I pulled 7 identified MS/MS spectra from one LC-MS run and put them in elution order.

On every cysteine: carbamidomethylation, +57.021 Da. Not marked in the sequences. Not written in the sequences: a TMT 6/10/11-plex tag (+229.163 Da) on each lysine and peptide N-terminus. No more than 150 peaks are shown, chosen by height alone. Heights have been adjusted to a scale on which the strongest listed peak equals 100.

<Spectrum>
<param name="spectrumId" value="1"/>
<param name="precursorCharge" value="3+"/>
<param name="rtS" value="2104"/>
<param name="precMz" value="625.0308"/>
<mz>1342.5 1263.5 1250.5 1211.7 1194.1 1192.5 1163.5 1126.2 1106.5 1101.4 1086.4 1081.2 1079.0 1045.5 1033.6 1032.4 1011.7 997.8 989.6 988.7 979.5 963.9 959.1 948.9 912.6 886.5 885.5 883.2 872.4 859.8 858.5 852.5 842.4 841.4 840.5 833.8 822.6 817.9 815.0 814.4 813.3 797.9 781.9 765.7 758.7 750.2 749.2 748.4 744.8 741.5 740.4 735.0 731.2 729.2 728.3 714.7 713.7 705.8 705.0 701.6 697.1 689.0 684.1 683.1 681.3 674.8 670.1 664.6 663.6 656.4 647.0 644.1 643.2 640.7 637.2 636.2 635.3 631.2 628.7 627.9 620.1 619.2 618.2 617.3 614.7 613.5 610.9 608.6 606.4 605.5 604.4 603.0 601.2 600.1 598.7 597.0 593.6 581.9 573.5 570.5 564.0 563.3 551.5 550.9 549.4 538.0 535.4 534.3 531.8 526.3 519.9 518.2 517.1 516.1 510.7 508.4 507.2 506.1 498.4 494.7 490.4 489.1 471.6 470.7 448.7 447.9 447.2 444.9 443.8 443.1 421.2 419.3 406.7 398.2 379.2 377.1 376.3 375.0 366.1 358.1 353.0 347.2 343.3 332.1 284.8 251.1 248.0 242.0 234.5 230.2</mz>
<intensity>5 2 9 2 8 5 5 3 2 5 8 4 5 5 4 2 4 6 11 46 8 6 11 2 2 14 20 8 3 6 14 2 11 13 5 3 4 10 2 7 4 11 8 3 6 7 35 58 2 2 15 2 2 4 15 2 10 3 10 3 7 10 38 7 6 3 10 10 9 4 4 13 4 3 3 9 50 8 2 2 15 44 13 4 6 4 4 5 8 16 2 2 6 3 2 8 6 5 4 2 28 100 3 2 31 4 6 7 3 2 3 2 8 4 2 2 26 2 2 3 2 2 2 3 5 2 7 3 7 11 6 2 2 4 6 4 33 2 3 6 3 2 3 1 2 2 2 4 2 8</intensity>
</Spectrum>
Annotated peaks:
y1 +K: 376.3
y2 +M: 507.2
y3 +Q: 635.3
y4 +L: 748.4
y5 +H: 885.5
y5^2: 443.1
b4: 728.3
b5 +I: 841.4
b6 +F: 988.7
b7^2 +H: 563.3
b9^2 +LQ: 684.1
y3-H2O: 617.3
y3-NH3: 618.2
b10-H2O^2: 740.4
p-H2O^3: 619.2
y1 iso1: 377.1
y2 iso1: 508.4
y3 iso1: 636.2
b4 iso1: 729.2
y4 iso1: 749.2
y5 iso1: 886.5
b6 iso1: 989.6
Likeliest peptide: LQEQIFHLQMK [99%]
Mods: only the fixed ones
Mass error: +0.5 ppm
Matched intensity: 46%
Backbone bonds with an ion: 7 of 10
Protein match: E3 ubiquitin-protein ligase Jade-2 (JADE2, Q9NQC1)

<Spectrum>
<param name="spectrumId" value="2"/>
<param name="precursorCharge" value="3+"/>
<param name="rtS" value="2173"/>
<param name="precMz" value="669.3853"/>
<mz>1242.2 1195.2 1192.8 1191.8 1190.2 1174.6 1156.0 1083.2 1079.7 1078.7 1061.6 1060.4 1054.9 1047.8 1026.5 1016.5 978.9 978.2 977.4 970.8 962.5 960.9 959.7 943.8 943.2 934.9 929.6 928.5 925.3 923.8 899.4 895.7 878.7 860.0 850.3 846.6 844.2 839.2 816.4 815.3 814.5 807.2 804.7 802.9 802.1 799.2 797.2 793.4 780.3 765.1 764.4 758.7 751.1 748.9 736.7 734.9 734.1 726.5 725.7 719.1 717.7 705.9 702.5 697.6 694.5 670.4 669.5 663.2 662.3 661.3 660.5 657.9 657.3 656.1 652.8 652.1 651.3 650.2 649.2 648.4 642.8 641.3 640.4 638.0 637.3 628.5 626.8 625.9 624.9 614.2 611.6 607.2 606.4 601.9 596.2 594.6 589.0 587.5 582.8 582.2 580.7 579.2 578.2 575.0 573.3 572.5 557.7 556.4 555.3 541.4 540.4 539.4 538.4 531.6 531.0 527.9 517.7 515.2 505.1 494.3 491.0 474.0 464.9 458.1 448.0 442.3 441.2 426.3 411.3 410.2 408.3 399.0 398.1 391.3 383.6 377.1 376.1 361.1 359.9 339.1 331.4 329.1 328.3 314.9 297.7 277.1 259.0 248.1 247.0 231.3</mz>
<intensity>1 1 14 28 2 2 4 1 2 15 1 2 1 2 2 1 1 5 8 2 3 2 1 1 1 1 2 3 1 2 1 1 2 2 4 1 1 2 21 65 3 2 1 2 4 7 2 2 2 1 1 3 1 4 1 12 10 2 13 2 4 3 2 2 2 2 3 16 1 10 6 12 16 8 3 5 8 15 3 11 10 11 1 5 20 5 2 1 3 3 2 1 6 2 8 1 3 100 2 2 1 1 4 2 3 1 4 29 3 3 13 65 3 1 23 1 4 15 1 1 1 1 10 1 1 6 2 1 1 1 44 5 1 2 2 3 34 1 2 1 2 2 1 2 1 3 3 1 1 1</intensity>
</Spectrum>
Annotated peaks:
y1 +K: 376.1
y2 +Y: 539.4
y4 +M[Oxidation]E: 815.3
y4^2: 408.3
y5 +I: 928.5
y5^2: 464.9
y6^2 +T: 515.2
b2 +VL: 442.3
b3 +N: 556.4
b8: 1078.7
b9 +I: 1191.8
b9^2: 596.2
b11^2 +M[Oxidation]E: 734.9
b3-H2O: 538.4
b8-H2O^2: 531.0
b9-H2O^2: 587.5
b11-H2O^2 or y10^2: 725.7
y1 iso1: 377.1
y2 iso1: 540.4
y4 iso1: 816.4
y5 iso1: 929.6
b8 iso1: 1079.7
b9 iso1: 1192.8
Likeliest peptide: VLNLPPNTIM[Oxidation]EYK [99%]
Mods: oxidation on M10
Mass error: +0.8 ppm
Matched intensity: 57%
Backbone bonds with an ion: 7 of 12
Protein match: Eukaryotic translation initiation factor 4E type 2 (EIF4E2, O60573)

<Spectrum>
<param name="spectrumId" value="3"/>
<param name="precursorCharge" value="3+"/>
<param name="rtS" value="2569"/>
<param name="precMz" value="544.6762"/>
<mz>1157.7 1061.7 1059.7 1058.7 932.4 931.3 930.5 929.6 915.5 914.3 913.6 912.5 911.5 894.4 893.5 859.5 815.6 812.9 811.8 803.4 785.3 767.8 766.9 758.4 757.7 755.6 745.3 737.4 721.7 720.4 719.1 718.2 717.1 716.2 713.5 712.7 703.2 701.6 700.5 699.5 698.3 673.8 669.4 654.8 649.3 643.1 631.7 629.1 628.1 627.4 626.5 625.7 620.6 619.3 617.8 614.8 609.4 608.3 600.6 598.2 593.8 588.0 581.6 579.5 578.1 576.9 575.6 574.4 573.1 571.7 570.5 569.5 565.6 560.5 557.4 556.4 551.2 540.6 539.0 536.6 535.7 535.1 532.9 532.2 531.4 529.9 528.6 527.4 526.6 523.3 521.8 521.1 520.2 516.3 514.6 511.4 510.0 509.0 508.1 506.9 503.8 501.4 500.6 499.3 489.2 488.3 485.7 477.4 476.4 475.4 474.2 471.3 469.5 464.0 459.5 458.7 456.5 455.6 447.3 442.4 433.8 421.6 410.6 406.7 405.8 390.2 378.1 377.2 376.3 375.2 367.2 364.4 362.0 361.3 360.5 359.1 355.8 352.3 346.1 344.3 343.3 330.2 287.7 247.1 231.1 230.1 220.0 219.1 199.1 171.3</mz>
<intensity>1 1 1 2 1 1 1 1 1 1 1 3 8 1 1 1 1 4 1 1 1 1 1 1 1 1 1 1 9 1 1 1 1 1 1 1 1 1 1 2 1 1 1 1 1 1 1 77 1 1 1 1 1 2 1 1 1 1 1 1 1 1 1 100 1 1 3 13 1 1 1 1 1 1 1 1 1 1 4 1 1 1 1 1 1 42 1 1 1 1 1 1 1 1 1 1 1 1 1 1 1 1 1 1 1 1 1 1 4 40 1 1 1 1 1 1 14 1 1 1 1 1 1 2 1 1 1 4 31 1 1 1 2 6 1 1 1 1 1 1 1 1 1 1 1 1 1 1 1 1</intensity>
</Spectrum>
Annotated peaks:
y1 +K: 376.3
y2 +V: 475.4
y3 +V: 574.4
y4 +F: 721.7
y4^2: 361.3
b7: 911.5
b7^2: 456.5
b8^2 +F: 529.9
b9^2 +V: 579.5
b10^2 +V: 629.1
y1 iso1: 377.2
y2 iso1: 476.4
b7 iso1: 912.5
Likeliest peptide: LPVSEGVFVVK [99%]
Mods: only the fixed ones
Mass error: +0.2 ppm
Matched intensity: 85%
Backbone bonds with an ion: 4 of 10
Protein match: Lysosomal alpha-mannosidase (MAN2B1, O00754)

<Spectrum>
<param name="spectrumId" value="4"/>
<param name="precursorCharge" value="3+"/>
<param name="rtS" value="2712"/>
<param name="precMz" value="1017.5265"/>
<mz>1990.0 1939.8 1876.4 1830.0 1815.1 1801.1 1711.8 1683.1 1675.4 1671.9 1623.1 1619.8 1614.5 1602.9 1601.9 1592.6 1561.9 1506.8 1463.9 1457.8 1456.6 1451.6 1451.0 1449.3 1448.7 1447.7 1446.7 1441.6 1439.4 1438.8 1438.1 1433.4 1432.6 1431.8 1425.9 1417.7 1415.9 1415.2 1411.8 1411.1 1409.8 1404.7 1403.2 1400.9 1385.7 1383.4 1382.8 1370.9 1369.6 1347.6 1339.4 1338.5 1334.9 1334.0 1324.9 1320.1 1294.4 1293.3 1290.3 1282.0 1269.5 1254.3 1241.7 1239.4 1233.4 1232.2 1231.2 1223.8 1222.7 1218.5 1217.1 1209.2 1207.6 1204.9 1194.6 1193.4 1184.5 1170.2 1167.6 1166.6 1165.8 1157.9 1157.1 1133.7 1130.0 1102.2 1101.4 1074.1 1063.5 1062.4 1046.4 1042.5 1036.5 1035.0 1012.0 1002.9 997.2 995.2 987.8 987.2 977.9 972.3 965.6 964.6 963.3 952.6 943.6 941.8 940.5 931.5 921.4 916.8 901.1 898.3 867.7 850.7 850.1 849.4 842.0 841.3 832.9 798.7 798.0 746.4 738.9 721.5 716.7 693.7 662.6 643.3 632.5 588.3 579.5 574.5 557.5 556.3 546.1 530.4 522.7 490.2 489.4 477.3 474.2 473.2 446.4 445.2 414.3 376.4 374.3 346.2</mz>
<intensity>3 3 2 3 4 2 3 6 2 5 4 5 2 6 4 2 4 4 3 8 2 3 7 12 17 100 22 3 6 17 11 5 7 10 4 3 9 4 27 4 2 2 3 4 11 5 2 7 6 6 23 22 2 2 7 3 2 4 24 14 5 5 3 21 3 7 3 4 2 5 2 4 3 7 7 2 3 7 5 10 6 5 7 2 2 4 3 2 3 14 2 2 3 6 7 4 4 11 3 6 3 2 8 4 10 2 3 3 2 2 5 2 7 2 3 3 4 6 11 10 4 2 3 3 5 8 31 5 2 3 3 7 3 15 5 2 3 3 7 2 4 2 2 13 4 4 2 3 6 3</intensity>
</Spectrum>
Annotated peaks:
y1 +K: 376.4
y2 +L: 489.4
y3 +V: 588.3
y10: 1431.8
y10^2: 716.7
y12^2 +SY: 841.3
y14^2 +CF: 995.2
y18^2: 1239.4
y20^2 +VT: 1339.4
b2 +GS: 374.3
b3 +V: 473.2
b4 +T: 574.5
b5 +F: 721.5
b6 +Q: 849.4
b7 +N: 963.3
b8 +V: 1062.4
b10 +CF: 1369.6
b11 +S: 1456.6
b12 +Y: 1619.8
b20^2: 1282.0
b21^2 +L: 1338.5
b11-H2O: 1438.8
a2: 346.2
a3: 445.2
b3 iso1: 474.2
b8 iso1: 1063.5
y10 iso1: 1432.6
Likeliest peptide: GSVTFQNVCFSYPCRPGFEVLK [99%]
Mods: only the fixed ones
Mass error: +0.6 ppm
Matched intensity: 29%
Backbone bonds with an ion: 13 of 21
Protein match: Mitochondrial potassium channel ATP-binding subunit (ABCB8, Q9NUT2)

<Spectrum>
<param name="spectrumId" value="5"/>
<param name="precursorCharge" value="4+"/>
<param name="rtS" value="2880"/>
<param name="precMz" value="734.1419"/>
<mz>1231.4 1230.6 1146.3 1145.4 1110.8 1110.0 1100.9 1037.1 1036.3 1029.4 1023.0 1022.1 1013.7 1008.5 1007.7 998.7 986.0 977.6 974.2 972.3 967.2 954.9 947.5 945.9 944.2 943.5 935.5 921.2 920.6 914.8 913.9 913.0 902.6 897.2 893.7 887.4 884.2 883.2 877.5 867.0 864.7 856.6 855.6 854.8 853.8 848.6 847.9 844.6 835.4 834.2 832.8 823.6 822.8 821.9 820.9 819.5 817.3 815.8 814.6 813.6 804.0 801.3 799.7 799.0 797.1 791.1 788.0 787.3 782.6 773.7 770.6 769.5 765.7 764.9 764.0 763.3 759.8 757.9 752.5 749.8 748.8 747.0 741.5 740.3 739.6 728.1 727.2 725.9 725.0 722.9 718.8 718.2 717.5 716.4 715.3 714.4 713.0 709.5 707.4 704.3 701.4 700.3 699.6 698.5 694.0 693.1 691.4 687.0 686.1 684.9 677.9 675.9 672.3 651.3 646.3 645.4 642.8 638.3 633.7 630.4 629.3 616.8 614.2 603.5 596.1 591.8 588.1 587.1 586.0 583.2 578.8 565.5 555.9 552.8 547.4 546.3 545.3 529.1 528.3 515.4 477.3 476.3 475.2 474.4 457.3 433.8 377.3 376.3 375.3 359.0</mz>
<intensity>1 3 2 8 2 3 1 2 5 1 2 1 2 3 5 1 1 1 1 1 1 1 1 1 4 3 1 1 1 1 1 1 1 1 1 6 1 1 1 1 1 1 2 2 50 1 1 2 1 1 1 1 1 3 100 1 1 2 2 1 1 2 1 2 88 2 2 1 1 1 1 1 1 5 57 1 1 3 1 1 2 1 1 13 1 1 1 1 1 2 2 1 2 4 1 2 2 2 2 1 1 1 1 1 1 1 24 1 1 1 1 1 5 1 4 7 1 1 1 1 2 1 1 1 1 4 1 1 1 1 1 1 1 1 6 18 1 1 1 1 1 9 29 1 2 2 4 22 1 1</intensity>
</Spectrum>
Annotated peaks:
y1 +K: 376.3
y2 +V: 475.2
y3 +A: 546.3
y4 +V: 645.4
y5 +A: 716.4
b11^2: 691.4
b15^2: 943.5
b16^2 +Q: 1007.7
b17^2 +G: 1036.3
b12-NH3^2 or b12-H2O^2: 740.3
y1 iso1: 377.3
y2 iso1: 476.3
y3 iso1: 547.4
Likeliest peptide: VVGIHMQGLGCDEM[Oxidation]LQGFAVAVK [98%]
Mods: oxidation on M14
Mass error: +0.2 ppm
Matched intensity: 24%
Backbone bonds with an ion: 9 of 22
Protein match: Glutathione reductase, mitochondrial (GSR, P00390)

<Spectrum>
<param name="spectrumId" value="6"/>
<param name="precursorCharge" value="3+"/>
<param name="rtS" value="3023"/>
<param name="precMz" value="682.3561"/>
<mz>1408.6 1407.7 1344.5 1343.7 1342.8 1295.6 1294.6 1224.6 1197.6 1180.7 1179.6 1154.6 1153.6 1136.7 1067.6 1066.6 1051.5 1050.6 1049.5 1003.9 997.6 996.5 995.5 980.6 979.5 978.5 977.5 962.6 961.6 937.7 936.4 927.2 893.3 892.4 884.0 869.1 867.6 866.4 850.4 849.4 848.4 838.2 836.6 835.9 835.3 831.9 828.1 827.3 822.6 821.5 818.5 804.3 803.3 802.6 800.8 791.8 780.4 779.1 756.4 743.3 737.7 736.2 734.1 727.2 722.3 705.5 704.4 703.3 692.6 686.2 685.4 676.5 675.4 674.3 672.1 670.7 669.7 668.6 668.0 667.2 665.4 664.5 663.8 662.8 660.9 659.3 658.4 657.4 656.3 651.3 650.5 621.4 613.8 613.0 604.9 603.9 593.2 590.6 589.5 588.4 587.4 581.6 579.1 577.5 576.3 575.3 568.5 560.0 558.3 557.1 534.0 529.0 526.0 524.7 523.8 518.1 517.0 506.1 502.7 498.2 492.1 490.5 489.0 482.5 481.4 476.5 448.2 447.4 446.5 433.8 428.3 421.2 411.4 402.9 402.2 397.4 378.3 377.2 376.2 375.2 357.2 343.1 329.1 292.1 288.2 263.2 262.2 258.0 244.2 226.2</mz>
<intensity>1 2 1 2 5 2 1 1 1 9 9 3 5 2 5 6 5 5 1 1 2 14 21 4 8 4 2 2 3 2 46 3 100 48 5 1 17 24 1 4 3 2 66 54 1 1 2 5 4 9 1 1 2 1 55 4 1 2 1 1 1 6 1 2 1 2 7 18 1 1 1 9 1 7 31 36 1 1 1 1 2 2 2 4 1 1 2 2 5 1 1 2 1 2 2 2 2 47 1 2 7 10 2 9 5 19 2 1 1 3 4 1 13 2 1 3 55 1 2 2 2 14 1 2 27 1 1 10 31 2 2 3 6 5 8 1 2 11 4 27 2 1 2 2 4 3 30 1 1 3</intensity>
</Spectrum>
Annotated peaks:
y2 +SR: 262.2
y3 +L: 375.2
y5 +EA: 575.3
y5^2: 288.2
y6 +Q: 703.3
y7 +Y: 866.4
y8 +E: 995.5
y9 +A: 1066.6
y10 +S: 1153.6
y10^2: 577.5
y11^2 +A: 613.0
b1 +F: 377.2
b3 +PL: 587.4
b4 +S: 674.3
b5 +F: 821.5
b7 +AS: 979.5
b7^2: 490.5
b8 +A: 1050.6
b8^2: 526.0
b9 +E: 1179.6
b9^2: 590.6
b10^2 +Y: 672.1
b12^2 +QE: 800.8
b13^2 +A: 835.9
b15^2 +LS: 936.4
y4-H2O: 428.3
y7-H2O: 848.4
y7-NH3: 849.4
y8-H2O: 977.5
b4-H2O: 656.3
b8-H2O^2: 517.0
b9-H2O^2: 581.6
b10-H2O^2: 662.8
b14^2 or b6: 892.4
p-H2O^3: 676.5
y3 iso1: 376.2
b1 iso1: 378.3
y5 iso1: 576.3
b3 iso1: 588.4
b4-H2O iso1: 657.4
b4 iso1: 675.4
y6 iso1: 704.4
b5 iso1: 822.6
y7-NH3 iso1: 850.4
y7 iso1: 867.6
b7 iso1: 980.6
y8 iso1: 996.5
y9 iso1: 1067.6
y10 iso1: 1154.6
Likeliest peptide: FPLSFASAEYQEALSR [99%]
Mods: only the fixed ones
Mass error: -0.2 ppm
Matched intensity: 60%
Backbone bonds with an ion: 14 of 15
Protein match: N-acetylgalactosamine-6-sulfatase (GALNS, P34059)

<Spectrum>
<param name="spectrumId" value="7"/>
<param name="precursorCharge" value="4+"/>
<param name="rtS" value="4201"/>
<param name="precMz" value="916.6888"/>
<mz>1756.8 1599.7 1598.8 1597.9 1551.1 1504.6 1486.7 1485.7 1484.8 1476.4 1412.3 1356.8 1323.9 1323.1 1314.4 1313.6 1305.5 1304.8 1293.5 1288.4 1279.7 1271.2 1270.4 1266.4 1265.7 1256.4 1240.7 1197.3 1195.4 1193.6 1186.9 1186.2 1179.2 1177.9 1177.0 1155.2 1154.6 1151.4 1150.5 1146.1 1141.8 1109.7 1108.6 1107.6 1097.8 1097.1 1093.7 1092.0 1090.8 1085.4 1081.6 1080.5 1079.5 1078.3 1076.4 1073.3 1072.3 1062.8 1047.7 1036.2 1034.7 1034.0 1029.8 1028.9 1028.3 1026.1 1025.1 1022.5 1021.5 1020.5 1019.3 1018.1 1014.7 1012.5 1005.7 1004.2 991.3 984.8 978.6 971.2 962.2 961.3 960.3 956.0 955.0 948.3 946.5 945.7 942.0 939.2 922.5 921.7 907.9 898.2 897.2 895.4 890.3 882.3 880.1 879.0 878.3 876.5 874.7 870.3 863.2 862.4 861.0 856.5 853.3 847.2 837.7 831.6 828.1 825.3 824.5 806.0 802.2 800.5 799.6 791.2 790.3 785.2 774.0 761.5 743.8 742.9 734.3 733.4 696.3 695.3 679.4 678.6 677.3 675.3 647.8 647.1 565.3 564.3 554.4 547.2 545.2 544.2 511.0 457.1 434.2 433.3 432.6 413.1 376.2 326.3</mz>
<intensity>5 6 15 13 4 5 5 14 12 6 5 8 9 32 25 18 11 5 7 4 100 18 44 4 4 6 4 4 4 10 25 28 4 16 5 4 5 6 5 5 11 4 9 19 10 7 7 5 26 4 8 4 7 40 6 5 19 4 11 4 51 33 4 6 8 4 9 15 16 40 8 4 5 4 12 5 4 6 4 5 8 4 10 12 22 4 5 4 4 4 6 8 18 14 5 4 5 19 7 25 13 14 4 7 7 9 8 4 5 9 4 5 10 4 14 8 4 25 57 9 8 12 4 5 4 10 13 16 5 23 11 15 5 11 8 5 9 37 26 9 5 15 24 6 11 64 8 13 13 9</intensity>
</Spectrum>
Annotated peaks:
y1 +K: 376.2
y2 +G: 433.3
y3 +M: 564.3
y4 +M: 695.3
y5 +E: 824.5
y7 +PV: 1020.5
y7^2: 511.0
y8 +S: 1107.6
y8^2: 554.4
y13^2: 862.4
y15^2 +GQ: 955.0
y16^2 +T: 1005.7
y17^2 +G: 1034.0
y18^2 +L: 1090.8
y19^2 +Q: 1154.6
b4: 733.4
b7 +GMG: 978.6
b8 +T: 1079.5
b9 +N: 1193.6
b10 +Y: 1356.8
b11 +Q: 1484.8
b12 +L: 1597.9
b12^2: 799.6
b13^2 +G: 828.1
b20^2: 1186.2
b22^2 +WS: 1323.1
y4-H2O: 677.3
y17-H2O^2: 1025.1
b21-H2O^2: 1270.4
b22-H2O^2: 1313.6
y2 iso1: 434.2
y3 iso1: 565.3
y4 iso1: 696.3
y5 iso1: 825.3
y7 iso1: 1021.5
b8 iso1: 1080.5
y8 iso1: 1108.6
b12 iso1: 1598.8
Likeliest peptide: VFAWGMGTNYQLGTGQDEDAWSPVEMMGK [99%]
Mods: only the fixed ones
Mass error: +0.3 ppm
Matched intensity: 40%
Backbone bonds with an ion: 18 of 28
Protein match: Regulator of chromosome condensation (RCC1, P18754)

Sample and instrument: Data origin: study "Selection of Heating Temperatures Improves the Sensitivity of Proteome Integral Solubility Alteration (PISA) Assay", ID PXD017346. The sample originates from Homo sapiens. Sample conditions: material: cell line lysate. Cleaved with trypsin. The instrument was Orbitrap Fusion, and the fragmentation method was CID. Fragment masses are of low resolution, good to about 0.5 m/z.